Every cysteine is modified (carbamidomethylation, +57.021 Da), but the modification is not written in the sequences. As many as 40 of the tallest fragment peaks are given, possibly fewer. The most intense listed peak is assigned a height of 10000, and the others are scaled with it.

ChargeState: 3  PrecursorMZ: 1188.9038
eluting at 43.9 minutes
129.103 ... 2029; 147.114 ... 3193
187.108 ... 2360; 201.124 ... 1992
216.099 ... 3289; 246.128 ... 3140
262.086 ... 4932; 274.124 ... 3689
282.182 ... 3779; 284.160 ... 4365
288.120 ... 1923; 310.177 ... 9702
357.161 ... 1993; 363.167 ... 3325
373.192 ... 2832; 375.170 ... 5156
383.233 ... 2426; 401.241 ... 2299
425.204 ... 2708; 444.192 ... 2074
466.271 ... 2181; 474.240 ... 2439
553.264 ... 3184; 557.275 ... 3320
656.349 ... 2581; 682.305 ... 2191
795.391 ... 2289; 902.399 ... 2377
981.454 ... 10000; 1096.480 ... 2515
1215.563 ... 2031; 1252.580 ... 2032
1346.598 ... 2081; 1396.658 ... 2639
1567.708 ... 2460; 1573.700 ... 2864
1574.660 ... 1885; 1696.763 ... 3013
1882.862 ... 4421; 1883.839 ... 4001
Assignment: VSLTCLVTNFFSEAISVEWERN[+0.9840]GELEQDYK
Reliability: high, 98%
Chemical formula: C158H238N38O54S
Theoretical neutral mass: 3563.6766 Da
Bond coverage: 15 of 29
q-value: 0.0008
Peak labels: 129.10 y(1)-H2O; 147.11 y(1); 187.11 b(2); 201.12 int SL; 216.10 int TN; 246.13 int CL-CO; 262.09 int TC; 274.12 int CL; 282.18 b(3)-H2O; 288.12 int SEA; 310.18 y(2); 357.16 int LTC-H2O; 363.17 int TNF; 373.19 int CLV; 375.17 int LTC; 383.23 b(4)-H2O; 401.24 b(4); 425.20 y(3); 474.24 int TCLV; 553.26 y(4); 656.35 b(6)-H2O; 682.31 y(5); 795.39 y(6); 981.45 y(8); 1096.48 y(9); 1215.56 y(20)(2+); 1252.58 y(10); 1567.71 y(12); 1696.76 y(13); 1882.86 y(15)

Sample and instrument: Enzyme: trypsin. Spectra were recorded on Orbitrap Fusion Lumos using HCD fragmentation.